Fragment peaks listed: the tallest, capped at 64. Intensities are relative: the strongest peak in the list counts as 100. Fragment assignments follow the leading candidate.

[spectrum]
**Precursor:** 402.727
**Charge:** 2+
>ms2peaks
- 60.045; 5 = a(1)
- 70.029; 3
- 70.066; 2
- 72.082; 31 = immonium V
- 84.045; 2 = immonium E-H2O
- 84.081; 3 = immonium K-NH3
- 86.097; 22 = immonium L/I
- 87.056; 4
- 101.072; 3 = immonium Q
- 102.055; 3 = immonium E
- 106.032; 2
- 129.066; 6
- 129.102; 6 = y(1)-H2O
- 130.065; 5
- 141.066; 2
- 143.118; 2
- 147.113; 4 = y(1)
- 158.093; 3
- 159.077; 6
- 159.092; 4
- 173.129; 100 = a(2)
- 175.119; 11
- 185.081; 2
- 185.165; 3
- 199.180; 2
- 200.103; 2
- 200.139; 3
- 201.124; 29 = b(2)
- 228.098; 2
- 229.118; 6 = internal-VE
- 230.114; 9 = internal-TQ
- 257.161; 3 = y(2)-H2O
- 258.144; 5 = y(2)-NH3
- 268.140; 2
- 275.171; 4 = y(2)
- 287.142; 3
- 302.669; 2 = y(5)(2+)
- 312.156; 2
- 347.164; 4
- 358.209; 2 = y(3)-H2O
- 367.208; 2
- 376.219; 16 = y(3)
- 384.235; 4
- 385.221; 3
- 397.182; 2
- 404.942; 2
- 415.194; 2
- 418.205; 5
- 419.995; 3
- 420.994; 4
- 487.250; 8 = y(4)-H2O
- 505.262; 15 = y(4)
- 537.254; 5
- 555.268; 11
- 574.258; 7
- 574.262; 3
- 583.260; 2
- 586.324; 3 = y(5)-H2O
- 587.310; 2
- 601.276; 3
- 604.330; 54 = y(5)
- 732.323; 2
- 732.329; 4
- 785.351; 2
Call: SLVETQK
Confidence: near certain, 99%
Intensity explained: 71%
Bond coverage: 5 of 6
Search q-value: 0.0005
Protein's organism: Flavobacterium johnsoniae
Precursor neutral mass: 803.439 Da

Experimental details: Sample from Flavobacterium johnsoniae. Protein cleavage by trypsin. Acquisition was done on Q Exactive Plus. Multiply charged fragments may be listed at their singly charged m/z, since the data were charge-deconvoluted.